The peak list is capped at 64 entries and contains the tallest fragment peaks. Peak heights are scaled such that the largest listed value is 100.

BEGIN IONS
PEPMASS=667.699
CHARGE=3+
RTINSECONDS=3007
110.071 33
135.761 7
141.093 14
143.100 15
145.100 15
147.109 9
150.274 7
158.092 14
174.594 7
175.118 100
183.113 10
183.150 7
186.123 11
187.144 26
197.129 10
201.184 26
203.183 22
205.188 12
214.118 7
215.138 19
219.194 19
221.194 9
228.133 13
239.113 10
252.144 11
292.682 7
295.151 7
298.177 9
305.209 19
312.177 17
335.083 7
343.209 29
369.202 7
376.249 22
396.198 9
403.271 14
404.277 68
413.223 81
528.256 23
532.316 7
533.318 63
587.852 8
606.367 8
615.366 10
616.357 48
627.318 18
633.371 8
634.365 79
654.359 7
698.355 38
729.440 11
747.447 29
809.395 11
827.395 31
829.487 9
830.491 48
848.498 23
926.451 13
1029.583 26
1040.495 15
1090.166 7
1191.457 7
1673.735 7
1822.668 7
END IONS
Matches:
  [iTRAQ8plex]-VETITLNVEAVDTHR	99%
Formula: C79[13C]7H145N24[15N]O29
Matched intensity: 70%
Backbone bonds with an ion: 14 of 14
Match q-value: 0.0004
Precursor neutral mass: 2000.075 Da
Order not shown by the fragments: none
Fragment assignments:
imm H	110.071
y1-NH3	158.092
y1	175.118
internal-NV-CO	186.123
internal-TI-CO	187.144
internal-TI-H2O	197.129
internal-NV	214.118
internal-TI	215.138
internal-LN	228.133
internal-TH	239.113
y2-NH3	295.151
intact tag	305.209
y2	312.177
y3-NH3	396.198
b1	404.277
y3	413.223
y4	528.256
b2	533.318
a3	606.367
b3-H2O	616.357
y5	627.318
b3	634.365
y6	698.355
b4-H2O	729.440
b4	747.447
y7-H2O	809.395
y7	827.395
b5-H2O	830.491
b5	848.498
y8	926.451
y9	1040.495

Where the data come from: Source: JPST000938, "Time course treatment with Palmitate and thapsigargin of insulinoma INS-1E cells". The sample was taken from Rattus rattus. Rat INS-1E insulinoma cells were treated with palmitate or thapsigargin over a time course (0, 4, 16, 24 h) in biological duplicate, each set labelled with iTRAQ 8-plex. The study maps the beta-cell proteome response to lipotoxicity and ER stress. Enzyme used for proteolysis: trypsin. Instrument = LTQ Orbitrap Velos; fragmentation = HCD.